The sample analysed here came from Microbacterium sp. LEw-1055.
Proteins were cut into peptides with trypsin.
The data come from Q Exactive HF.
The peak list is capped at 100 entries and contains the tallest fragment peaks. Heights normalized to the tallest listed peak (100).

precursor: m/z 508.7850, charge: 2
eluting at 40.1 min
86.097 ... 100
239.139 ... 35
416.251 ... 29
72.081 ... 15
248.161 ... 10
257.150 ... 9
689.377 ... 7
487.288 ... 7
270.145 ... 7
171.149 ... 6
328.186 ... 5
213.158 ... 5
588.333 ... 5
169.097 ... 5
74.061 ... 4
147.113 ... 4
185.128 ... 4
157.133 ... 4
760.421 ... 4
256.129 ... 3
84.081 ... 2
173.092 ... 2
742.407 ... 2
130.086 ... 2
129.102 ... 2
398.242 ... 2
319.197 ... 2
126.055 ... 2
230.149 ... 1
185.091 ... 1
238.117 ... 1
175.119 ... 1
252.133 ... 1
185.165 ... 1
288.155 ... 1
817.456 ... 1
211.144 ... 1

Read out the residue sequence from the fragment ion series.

Precursor m/z 508.7850, charge 2+, neutral mass 1015.555 Da.

y series, reading in from the C-terminus, initial value water plus a proton (19.018):
y1 147.113: +128.095 = K
y2 248.161: +101.048 = T
y3 319.197: +71.036 = A
y4 416.251: +97.054 = P
y5 487.288: +71.037 = A
y6 588.333: +101.045 = T
y7 689.377: +101.044 = T
y8 760.421: +71.044 = A
Gap from the last y ion to MH+: 256.14 = a gap that may be K + Q (this step gives no order)

From the N-terminus, the b series, with one proton (1.007) as its origin:
b2 257.150: +256.143 = a gap that may be K + Q (this step gives no order)
b3 328.186: +71.036 = A

Sequence with mass gaps: [256.143 Da]ATTAPATK.

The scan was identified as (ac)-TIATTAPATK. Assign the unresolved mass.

(ac)-TI weighs 256.142, for the gap of 256.143.
Calculated mass 1015.555 Da; observed 1015.555 Da.

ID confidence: 99%
Explained peaks: 147.11 y1; 248.16 y2; 319.20 y3; 416.25 y4; 487.29 y5; 588.33 y6; 689.38 y7; 760.42 y8; 257.15 b2; 328.19 b3; 129.10 y1-H2O; 130.09 y1-NH3; 230.15 y2-H2O; 398.24 y4-H2O; 742.41 y8-H2O; 239.14 b2-H2O; 157.13 internal IA-CO; 169.10 internal AP; 173.09 internal AT; 185.13 internal IA; 252.13 internal TAP-H2O; 270.15 internal TAP; 74.06 imm. T; 84.08 imm. K-NH3; 86.10 imm. L/I